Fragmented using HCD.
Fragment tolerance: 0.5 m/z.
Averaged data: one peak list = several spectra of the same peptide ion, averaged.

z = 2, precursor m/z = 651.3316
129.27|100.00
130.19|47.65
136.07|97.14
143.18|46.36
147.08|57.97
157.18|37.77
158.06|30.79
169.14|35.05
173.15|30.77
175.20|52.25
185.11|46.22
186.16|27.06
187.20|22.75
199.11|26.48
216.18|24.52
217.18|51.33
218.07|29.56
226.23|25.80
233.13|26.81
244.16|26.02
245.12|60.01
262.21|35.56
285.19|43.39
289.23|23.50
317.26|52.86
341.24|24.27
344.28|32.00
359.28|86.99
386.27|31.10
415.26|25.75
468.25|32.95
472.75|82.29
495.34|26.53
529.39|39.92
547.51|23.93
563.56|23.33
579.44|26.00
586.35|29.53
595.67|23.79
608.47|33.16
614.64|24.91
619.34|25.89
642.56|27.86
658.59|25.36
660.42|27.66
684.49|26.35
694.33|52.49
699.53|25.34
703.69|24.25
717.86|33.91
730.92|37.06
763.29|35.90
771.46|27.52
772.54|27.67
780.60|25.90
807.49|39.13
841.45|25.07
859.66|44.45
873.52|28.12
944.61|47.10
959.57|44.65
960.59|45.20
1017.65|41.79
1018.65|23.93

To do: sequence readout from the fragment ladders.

Taking the precursor at m/z 651.3316 with its charge of 2+, we get a neutral mass of 1300.649 Da.

y series, reading in from the C-terminus, initial value water plus a proton (19.018):
y1 147.08: +128.06 = K/Q
y2 262.21: +115.13 = D
y3 359.28: +97.07 = P
y5 579.44: +220.16 = tentatively G + Y, order unknown
y6 694.33: +114.89 = D
y7 807.49: +113.16 = L/I
y8 944.61: +137.12 = H
From: last y ion; to: whole peptide (MH+); difference: 357.05 = residues not identified by this step

b series | from N-terminus | start H+ (1.007):
b2 245.12: +244.11 = tentatively D + E, or F + P, or L/I + M, or M(+15.99) + P, order unknown
b4 495.34: +250.22 = tentatively C + F, or C + M(+15.99), or H + L/I, or S + Y, order unknown
b5 608.47: +113.13 = L/I
b7 780.60: +172.13 = tentatively A + T, or D + G, order unknown

Between the cleavages of b 245.12 and y 944.61, by the precursor mass: 112.93 = L/I
Between the cleavages of b 780.60 and y 579.44, by the precursor mass: 57.38 = G
Between the cleavages of b 780.60 and y 359.28, by the precursor mass: 162.78 = Y

Combined: (244.11 Da)LHLDGYPD(K/Q). These steps give only the mass of each gap. Any L could be I.

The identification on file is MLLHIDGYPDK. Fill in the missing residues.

244.11: ML, 244.125 by calculation
Peptide mass: 1300.649 Da (calculated).

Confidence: very strong
Labelled peaks: 147.08 (y1 +K), 262.21 (y2 +D), 359.28 (y3 +P), 579.44 (y5 +GY), 694.33 (y6 +D), 807.49 (y7 +I), 944.61 (y8 +H), 529.39 (y9²⁺ +L), 245.12 (b2 +ML), 495.34 (b4 +LH), 608.47 (b5 +I), 780.60 (b7 +DG), 244.16 (y2-H2O), 217.18 (a2), 341.24 (y3-H2O or b3-NH3), 642.56 (precursor-H2O²⁺), 136.07 (immonium Y)